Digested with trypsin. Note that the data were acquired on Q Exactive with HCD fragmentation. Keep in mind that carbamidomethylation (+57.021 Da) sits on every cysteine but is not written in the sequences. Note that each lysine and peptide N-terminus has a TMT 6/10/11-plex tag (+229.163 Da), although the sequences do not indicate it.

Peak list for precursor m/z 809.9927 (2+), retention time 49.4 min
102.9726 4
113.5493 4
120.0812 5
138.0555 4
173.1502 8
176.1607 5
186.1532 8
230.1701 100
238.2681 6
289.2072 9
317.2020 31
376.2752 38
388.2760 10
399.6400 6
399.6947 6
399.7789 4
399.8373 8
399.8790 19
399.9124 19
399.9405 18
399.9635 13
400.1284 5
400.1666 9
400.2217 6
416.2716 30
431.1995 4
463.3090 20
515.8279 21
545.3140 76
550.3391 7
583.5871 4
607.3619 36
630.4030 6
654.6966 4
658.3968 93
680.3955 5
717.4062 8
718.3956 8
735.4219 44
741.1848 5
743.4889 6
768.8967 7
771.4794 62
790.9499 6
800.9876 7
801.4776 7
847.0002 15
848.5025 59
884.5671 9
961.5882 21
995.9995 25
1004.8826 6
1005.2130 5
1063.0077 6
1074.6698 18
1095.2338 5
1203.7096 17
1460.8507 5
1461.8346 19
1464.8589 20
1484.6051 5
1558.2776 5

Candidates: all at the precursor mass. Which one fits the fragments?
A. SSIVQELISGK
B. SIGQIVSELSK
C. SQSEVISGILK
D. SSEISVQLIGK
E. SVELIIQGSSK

Answer E: SVELIIQGSSK. How many b and y ions does each candidate match? 2 for A, 3 for B, 2 for C, 2 for D and 15 for E.

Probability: 99%
Annotated peaks:
376.28: y1+
463.31: y2+
550.34: y3+
607.36: y4+
735.42: y5+
848.50: y6+
961.59: y7+
1074.67: y8+
1203.71: y9+
317.20: b1+
416.27: b2+
545.31: b3+
658.40: b4+
771.48: b5+
884.57: b6+
717.41: y5-H2O+
718.40: y5-NH3+
289.21: a1+
388.28: a2+
630.40: a4+
743.49: a5+
800.99: prec-H2O++
801.48: prec-NH3++
230.17: whole tag